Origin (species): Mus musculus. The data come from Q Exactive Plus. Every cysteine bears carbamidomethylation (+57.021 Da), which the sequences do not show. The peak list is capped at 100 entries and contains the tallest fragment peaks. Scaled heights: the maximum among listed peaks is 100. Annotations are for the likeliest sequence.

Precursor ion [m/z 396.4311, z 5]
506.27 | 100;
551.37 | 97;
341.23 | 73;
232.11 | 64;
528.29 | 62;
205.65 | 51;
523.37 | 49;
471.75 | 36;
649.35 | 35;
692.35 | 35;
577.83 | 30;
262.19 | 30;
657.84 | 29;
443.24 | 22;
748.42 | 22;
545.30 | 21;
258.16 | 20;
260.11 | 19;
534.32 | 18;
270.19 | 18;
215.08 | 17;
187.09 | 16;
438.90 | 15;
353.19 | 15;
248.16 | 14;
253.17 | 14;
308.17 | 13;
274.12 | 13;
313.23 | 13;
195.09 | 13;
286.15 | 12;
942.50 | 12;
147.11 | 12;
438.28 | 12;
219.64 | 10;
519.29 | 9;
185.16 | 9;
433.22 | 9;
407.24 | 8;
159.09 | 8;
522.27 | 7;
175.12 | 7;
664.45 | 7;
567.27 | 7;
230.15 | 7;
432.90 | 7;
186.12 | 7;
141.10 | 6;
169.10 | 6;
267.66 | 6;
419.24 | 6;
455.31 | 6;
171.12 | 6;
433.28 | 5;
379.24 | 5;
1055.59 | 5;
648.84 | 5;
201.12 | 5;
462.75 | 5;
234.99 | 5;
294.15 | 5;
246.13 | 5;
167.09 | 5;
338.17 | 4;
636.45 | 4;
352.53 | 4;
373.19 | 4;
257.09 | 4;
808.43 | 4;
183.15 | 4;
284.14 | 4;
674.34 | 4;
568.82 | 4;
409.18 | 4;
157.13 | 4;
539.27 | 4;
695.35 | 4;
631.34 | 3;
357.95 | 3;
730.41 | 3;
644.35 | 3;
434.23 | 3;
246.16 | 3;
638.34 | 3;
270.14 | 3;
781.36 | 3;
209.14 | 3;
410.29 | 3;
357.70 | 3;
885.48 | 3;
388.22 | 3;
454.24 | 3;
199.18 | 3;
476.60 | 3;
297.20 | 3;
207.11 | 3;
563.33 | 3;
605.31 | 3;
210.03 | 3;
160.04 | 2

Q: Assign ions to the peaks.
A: 551.37 = b(5), 341.23 = b(3), 232.11 = internal-CV-28, 528.29 = y(10)^2, 523.37 = a(5), 471.75 = y(9)^2, 649.35 = y(6), 577.83 = y(11)^2, 657.84 = y(12)^2, 443.24 = y(8)^2, 748.42 = y(7), 260.11 = internal-CV, 534.32 = y(5), 270.19 = b(2), 438.90 = y(12)^3, 248.16 = y(2), 253.17 = b(2)-17, 308.17 = internal-LGH, 274.12 = internal-IC, 313.23 = a(3), 195.09 = internal-GH, 942.50 = y(9), 147.11 = y(1), 438.28 = b(4), 219.64 = b(4)^2, 519.29 = y(10)-18^2, 407.24 = internal-VLGH, 664.45 = b(6), 230.15 = y(2)-18, 186.12 = internal-GK, 141.10 = internal-AP-28, 169.10 = internal-AP, 267.66 = y(5)^2, 171.12 = b(3)^2, 433.28 = y(4), 1055.59 = y(10), 648.84 = y(12)-18^2, 462.75 = y(9)-18^2, 294.15 = internal-GHV, 246.13 = internal-IC-28, 167.09 = internal-GH-28, 636.45 = a(6), 352.53 = y(10)^3, 373.19 = internal-ICV, 568.82 = y(11)-18^2, 409.18 = internal-GHVD, 631.34 = y(6)-18, 730.41 = y(7)-18, 434.23 = y(8)-18^2, 410.29 = a(4), 885.48 = y(8), 388.22 = internal-TGKT, 476.60 = y(13)^3

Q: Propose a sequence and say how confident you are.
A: {"LRAPIICVLGHVDTGKTK": "99%"}